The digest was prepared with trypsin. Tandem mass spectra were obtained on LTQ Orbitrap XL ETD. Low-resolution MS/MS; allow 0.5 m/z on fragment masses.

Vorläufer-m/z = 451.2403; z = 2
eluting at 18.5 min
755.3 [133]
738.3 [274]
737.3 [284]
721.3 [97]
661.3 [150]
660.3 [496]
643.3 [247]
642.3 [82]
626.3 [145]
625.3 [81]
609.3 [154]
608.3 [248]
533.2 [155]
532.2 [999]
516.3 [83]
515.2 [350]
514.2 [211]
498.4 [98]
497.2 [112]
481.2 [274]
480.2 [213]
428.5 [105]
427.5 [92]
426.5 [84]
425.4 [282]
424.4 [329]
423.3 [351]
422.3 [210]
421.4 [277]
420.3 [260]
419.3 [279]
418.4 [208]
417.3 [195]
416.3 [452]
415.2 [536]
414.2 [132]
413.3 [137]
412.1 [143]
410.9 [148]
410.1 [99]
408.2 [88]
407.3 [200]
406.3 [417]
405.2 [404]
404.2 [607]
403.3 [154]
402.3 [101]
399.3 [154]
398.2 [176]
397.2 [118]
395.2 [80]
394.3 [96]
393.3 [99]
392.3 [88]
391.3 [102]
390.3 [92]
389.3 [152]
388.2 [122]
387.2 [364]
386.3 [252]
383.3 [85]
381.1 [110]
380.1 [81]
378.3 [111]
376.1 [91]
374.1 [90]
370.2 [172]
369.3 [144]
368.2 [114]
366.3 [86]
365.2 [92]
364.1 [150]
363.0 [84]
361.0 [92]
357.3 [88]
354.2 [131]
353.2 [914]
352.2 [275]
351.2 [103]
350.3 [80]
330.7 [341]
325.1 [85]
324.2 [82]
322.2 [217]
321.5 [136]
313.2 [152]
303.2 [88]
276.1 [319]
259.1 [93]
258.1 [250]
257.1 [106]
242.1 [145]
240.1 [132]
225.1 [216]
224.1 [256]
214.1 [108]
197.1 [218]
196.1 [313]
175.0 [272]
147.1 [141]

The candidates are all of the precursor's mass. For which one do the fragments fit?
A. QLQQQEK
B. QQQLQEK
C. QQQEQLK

A fits best.

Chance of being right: 99%
What each peak is: 147.1 = y1; 214.1 = a2; 224.1 = b2-H2O; 242.1 = b2; 276.1 = y2; 330.7 = y5++; 352.2 = b3-H2O; 353.2 = b3-NH3; 354.2 = b3-NH3 13C; 370.2 = b3; 387.2 = y6++; 404.2 = y3; 532.2 = y4; 533.2 = y4 13C; 608.3 = b5-H2O; 626.3 = b5; 660.3 = y5; 661.3 = y5 13C; 737.3 = b6-H2O; 755.3 = b6